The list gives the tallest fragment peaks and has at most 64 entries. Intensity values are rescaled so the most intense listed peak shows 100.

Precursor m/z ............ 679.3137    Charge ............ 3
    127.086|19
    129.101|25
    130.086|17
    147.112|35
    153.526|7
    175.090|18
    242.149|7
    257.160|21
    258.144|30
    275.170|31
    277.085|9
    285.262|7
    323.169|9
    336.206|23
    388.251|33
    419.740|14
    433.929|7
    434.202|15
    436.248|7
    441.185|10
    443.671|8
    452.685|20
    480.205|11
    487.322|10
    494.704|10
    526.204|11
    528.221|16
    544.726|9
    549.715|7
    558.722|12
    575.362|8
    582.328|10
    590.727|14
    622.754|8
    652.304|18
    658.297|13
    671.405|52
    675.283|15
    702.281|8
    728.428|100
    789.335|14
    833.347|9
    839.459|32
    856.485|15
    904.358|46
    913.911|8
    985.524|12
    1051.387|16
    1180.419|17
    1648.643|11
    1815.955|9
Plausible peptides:
1. AMTHSFGGDM[Oxidation]EQGPSVIQK - 99%
Elemental formula: C85H134N24O30S2; Calculated monoisotopic mass: 2034.9139 Da; Bonds covered: 13 of 18; Protein: Armadillo-type protein (CELE_Y38E10A.22, H2KMK6); Species: Caenorhabditis elegans; Measured neutral mass: 2034.919 Da
Ion assignments: y7 = 728.428, y6 = 671.405, b9 = 904.358, y1 = 147.112, y3 = 388.251, y8-17 = 839.459, y2 = 275.170, y2-17 = 258.144, y1-18 = 129.101, y6^2 = 336.206, y2-18 = 257.160, b9^2 = 452.685, a2 = 175.090, b11 = 1180.419, y1-17 = 130.086, b5 = 528.221, b10 = 1051.387, y8 = 856.485, b6 = 675.283, y8-18^2 = 419.740, b11^2 = 590.727, b8 = 789.335, y9 = 985.524, b10^2 = 526.204, b16 = 1648.643, y4 = 487.322, b4 = 441.185, internal-M[Oxidation]E = 277.085, b9-18^2 = 443.671, internal-IQ = 242.149

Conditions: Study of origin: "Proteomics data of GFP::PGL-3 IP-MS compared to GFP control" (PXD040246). The sample is from Caenorhabditis elegans. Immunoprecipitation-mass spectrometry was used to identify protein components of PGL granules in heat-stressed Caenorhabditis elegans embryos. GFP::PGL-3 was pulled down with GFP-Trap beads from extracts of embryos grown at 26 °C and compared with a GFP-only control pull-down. The sample: material: embryos; treatment: heat stress (26 °C); extract: GFP-Trap immunoprecipitation. Protease for the digest: trypsin. Mass spectrometer: Orbitrap Exploris 480. Fragmentation method: HCD.